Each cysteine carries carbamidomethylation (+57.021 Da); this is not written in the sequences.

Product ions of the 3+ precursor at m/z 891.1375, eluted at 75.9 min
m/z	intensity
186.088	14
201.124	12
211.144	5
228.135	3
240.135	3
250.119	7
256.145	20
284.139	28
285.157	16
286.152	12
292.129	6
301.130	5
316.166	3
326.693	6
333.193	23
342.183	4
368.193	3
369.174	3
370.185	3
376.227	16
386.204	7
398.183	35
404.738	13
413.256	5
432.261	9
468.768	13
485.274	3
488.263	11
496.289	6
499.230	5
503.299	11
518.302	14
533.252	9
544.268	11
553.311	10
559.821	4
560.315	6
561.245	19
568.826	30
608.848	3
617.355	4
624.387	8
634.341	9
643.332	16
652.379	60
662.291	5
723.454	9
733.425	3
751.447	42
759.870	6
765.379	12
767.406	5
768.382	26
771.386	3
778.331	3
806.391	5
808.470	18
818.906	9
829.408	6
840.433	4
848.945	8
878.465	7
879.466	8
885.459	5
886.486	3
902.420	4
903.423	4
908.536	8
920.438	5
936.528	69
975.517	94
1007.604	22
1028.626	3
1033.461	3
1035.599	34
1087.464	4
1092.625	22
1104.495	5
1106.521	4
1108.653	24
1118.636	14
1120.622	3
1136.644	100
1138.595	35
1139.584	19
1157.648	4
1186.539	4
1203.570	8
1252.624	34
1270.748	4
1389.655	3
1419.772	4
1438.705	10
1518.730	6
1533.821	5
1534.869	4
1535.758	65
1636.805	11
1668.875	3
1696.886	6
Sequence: REPLGVVGQVTPWNYPLMMAVWK
Certainty: almost certain
Modified residues: none
Elemental formula: C125H191N31O30S2
Monoisotopic mass: 2670.3815 Da
Precursor error: +3.4 ppm
Cleavages seen: 19 of 22
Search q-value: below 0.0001
Source protein: Salicylaldehyde dehydrogenase (GPY51_03970, A0A6L9JIT4)
Protein's organism: Photorhabdus laumondii
Order not fixed by the main ion series: R1-E2, P3-L4, W22-K23
Peak labels: 333.19: y2 +WK, 432.26: y3 +V, 503.30: y4 +A, 634.34: y5 +M, 765.38: y6 +M, 878.47: y7 +L, 975.52: y8 +P, 488.26: y8^2, 1252.62: y10 +NY, 1438.71: y11 +W, 1535.76: y12 +P, 768.38: y12^2, 1636.81: y13 +T, 818.91: y13^2, 286.15: b2 +RE, 496.29: b4 +PL, 553.31: b5 +G, 652.38: b6 +V, 326.69: b6^2, 751.45: b7 +V, 376.23: b7^2, 808.47: b8 +G, 404.74: b8^2, 936.53: b9 +Q, 468.77: b9^2, 1035.60: b10 +V, 518.30: b10^2, 1136.64: b11 +T, 568.83: b11^2, 617.36: b12^2 +P, 1419.77: b13 +W, 1533.82: b14 +N, 1696.89: b15 +Y, 848.95: b15^2, 316.17: y2-17, 1518.73: y12-17, 759.87: y12-17^2, 240.14: b4-17^2, 1118.64: b11-18, 559.82: b11-18^2, 560.32: b11-17^2, 840.43: b15-17^2, 624.39: a6, 723.45: a7, 908.54: a9, 1007.60: a10, 1108.65: a11, 1668.88: a15, 885.46: prec-17^3, 186.09: GQ internal, 201.12: VT internal, 211.14: PL internal, 228.14: QV internal, 256.15: PW-28 internal, 284.14: PW internal, 285.16: VGQ internal, 301.13: WN internal, 342.18: PLM internal, 386.20: GQVT internal, 398.18: PWN internal, 499.23: TPWN internal, 544.27: PLMMA internal, 561.25: PWNY internal, 643.33: PLMMAV internal, 771.39: PWNYPL internal, 879.47: y7 13C

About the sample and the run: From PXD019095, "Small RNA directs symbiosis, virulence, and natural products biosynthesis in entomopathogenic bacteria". Species: Photorhabdus laumondii. Cell pellets lysed in deoxycholate buffer, reduced with TCEP, alkylated with chloroacetamide, trypsin digested, desalted on C18 spin columns; nanoLC C18 30 min gradient on Q Exactive Plus, label-free quantification. Protease used: trypsin.